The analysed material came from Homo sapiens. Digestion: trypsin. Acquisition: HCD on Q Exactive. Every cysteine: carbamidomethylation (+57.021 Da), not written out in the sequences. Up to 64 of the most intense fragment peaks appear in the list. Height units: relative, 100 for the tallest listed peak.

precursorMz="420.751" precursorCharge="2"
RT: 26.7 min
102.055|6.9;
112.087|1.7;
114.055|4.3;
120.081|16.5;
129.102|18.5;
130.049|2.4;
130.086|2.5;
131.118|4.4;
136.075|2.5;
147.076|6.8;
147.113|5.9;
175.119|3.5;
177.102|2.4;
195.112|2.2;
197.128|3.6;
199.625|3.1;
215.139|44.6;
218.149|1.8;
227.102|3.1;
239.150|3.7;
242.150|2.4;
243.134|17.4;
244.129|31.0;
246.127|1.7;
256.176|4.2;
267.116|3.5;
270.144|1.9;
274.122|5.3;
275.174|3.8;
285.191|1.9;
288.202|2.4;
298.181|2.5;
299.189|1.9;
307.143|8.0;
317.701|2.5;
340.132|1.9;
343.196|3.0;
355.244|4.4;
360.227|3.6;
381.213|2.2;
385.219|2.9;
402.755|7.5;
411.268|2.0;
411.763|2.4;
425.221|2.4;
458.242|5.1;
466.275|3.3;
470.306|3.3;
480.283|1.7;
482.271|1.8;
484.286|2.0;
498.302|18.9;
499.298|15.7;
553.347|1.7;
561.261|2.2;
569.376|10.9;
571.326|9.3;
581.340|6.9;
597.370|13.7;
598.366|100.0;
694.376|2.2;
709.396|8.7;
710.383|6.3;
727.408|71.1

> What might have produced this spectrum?
LEVRVPQ [99%]

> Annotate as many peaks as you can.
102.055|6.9 immonium E;
112.087|1.7 immonium R-NH3;
114.055|4.3 unassigned;
120.081|16.5 unassigned;
129.102|18.5 unassigned;
130.049|2.4 y(1)-NH3;
130.086|2.5 unassigned;
131.118|4.4 unassigned;
136.075|2.5 unassigned;
147.076|6.8 y(1);
147.113|5.9 unassigned;
175.119|3.5 unassigned;
177.102|2.4 unassigned;
195.112|2.2 unassigned;
197.128|3.6 internal VP;
199.625|3.1 unassigned;
215.139|44.6 a(2);
218.149|1.8 unassigned;
227.102|3.1 y(2)-NH3;
239.150|3.7 unassigned;
242.150|2.4 unassigned;
243.134|17.4 b(2);
244.129|31.0 y(2);
246.127|1.7 unassigned;
256.176|4.2 internal VR;
267.116|3.5 unassigned;
270.144|1.9 unassigned;
274.122|5.3 unassigned;
275.174|3.8 unassigned;
285.191|1.9 unassigned;
288.202|2.4 unassigned;
298.181|2.5 unassigned;
299.189|1.9 b(5)++;
307.143|8.0 unassigned;
317.701|2.5 unassigned;
340.132|1.9 unassigned;
343.196|3.0 y(3);
355.244|4.4 internal VRV;
360.227|3.6 unassigned;
381.213|2.2 unassigned;
385.219|2.9 internal EVR;
402.755|7.5 unassigned;
411.268|2.0 unassigned;
411.763|2.4 unassigned;
425.221|2.4 unassigned;
458.242|5.1 unassigned;
466.275|3.3 unassigned;
470.306|3.3 a(4);
480.283|1.7 unassigned;
482.271|1.8 y(4)-NH3;
484.286|2.0 internal EVRV;
498.302|18.9 b(4);
499.298|15.7 y(4);
553.347|1.7 unassigned;
561.261|2.2 unassigned;
569.376|10.9 a(5);
571.326|9.3 unassigned;
581.340|6.9 y(5)-NH3;
597.370|13.7 b(5);
598.366|100.0 y(5);
694.376|2.2 unassigned;
709.396|8.7 y(6)-H2O;
710.383|6.3 y(6)-NH3;
727.408|71.1 y(6)